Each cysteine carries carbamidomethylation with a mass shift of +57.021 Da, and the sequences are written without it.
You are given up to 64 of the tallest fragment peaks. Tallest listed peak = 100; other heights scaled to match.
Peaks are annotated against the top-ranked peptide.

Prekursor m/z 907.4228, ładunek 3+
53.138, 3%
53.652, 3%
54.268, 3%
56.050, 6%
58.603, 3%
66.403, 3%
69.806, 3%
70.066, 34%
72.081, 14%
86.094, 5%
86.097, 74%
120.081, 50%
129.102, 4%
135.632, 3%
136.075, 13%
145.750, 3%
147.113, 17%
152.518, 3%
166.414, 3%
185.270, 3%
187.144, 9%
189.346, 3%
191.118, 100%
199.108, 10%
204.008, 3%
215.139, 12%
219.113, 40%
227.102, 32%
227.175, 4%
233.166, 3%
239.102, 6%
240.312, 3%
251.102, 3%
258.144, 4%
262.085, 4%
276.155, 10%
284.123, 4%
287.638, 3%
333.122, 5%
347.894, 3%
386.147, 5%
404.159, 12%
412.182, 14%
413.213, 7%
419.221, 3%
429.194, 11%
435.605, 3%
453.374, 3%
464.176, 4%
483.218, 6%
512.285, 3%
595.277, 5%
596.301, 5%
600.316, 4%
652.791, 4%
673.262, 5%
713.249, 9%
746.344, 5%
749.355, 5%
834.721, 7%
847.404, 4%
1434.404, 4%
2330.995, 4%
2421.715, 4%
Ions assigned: [(147.113, "y1"), (276.155, "y2"), (413.213, "y3"), (512.285, "y4"), (746.344, "y6"), (847.404, "y7"), (595.277, "y11^2+"), (652.791, "y12^2+"), (834.721, "y23^3+"), (219.113, "b2"), (129.102, "y1-H2O"), (258.144, "y2-H2O"), (191.118, "a2"), (187.144, "internal LT-CO"), (199.108, "internal PE-CO"), (215.139, "internal LT"), (227.102, "internal PE"), (227.175, "internal IL"), (262.085, "internal NM[+15.9949]"), (284.123, "internal PEG"), (412.182, "internal PEGQ"), (483.218, "internal PEGQA"), (596.301, "internal PEGQAL"), (70.066, "Imm-P"), (72.081, "Imm-V"), (86.097, "Imm-L/I"), (120.081, "Imm-F")]
Interpretation: AFPEGQALNM[+15.9949]ILDDGGDLTSM[+15.9949]VHEK
Confidence: 90%
Close rivals: none
Formula: C115H182N30O42S2; Order not shown by the fragments: A1-F2, P3-D13, G15-L18, S20-M21

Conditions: The sample is from Cryptococcus neoformans VNI. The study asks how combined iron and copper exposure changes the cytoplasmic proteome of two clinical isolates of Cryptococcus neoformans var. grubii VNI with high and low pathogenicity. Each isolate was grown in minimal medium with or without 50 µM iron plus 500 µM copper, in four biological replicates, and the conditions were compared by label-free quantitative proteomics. Conditions of this sample: strain: clinical isolate 2807 (VNI); material: cytoplasmic protein extract of yeast cells; medium: minimal medium. Enzymatic digestion was performed using trypsin. These spectra were measured on Q Exactive HF.